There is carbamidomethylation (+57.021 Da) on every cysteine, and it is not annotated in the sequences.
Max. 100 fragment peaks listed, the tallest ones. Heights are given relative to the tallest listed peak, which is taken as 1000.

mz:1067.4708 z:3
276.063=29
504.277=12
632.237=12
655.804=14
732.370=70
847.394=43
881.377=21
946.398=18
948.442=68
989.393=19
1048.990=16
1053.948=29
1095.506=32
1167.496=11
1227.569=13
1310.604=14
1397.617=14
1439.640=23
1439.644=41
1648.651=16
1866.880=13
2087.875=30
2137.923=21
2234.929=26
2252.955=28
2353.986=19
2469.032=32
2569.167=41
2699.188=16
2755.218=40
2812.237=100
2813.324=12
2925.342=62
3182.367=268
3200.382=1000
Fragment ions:
  276.063 b_2
  504.277 y_4
  632.237 b_6
  655.804 y_11(2+)
  732.370 y_6
  847.394 y_7
  881.377 b_16(2+)
  948.442 y_8
  989.393 b_9
  1048.990 y_18(2+)
  1095.506 y_9
  1227.569 y_21(2+)
  1310.604 y_11
  1397.617 y_25-18(2+)
  1439.644 y_12
  1648.651 b_15
  1866.880 y_16
  2087.875 b_19-18
  2234.929 b_20-18
  2252.955 b_20
  2353.986 b_21
  2469.032 b_22
  2569.167 y_22
  2755.218 y_24
  2812.237 y_25
  2925.342 y_26
  3200.382 precursor
Rank 1: DCLGGEDELDETDKAIENTFTDPMSEIR (very high)
Modifications: only the fixed ones; Chemical formula: C131H206N34O55S2; Monoisotopic mass: 3199.3809 Da; Error: +3.0 ppm; Intensity explained: 82%; Bonds covered: 16 of 27; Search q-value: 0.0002; Residues whose order the peaks leave open: D1-C2, G5-E6, E8-L9, E11-T12, D13-A15, N18-T19, P23-M24, S25-R28

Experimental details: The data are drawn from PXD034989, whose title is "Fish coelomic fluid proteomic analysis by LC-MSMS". Cleaved with trypsin. Acquisition instrument: timsTOF Pro.